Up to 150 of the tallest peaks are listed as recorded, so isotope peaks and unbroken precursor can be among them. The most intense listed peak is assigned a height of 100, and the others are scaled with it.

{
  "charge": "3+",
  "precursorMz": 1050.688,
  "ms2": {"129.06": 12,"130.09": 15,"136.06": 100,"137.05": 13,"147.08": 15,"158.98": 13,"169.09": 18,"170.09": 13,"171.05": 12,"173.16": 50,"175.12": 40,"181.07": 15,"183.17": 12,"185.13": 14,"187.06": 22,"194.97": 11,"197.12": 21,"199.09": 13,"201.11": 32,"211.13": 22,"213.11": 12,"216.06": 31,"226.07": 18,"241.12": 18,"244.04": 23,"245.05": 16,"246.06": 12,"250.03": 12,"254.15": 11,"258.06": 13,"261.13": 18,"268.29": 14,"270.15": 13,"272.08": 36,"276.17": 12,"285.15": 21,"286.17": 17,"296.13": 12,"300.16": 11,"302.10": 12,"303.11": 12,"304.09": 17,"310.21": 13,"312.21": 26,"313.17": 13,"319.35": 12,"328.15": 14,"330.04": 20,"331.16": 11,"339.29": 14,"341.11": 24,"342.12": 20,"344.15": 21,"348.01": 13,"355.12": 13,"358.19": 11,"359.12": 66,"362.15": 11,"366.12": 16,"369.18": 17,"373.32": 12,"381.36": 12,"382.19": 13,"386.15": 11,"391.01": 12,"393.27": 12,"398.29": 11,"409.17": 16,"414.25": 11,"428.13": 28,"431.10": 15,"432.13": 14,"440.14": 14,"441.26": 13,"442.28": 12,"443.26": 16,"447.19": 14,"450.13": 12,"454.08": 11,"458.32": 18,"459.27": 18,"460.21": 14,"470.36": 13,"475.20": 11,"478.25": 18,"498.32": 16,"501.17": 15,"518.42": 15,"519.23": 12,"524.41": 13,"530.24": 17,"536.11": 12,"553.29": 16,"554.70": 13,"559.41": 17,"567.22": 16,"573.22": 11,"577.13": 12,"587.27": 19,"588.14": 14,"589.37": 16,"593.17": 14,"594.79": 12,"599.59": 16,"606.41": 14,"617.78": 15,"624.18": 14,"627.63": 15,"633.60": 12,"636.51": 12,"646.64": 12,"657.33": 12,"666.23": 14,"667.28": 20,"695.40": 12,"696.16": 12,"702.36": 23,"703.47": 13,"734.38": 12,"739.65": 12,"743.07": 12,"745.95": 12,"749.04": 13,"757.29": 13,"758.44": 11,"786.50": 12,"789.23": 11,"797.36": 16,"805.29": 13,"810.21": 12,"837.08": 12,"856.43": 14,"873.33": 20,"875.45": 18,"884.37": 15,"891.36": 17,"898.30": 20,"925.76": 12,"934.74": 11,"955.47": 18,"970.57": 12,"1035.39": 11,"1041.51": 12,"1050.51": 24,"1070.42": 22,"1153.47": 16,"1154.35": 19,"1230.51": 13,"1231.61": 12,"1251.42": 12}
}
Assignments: -
Potential peptides: not identified

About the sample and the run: Sample: Mus musculus. The spectra were recorded on Orbitrap Fusion Lumos. MS2 resolution: low (0.5 m/z tolerance).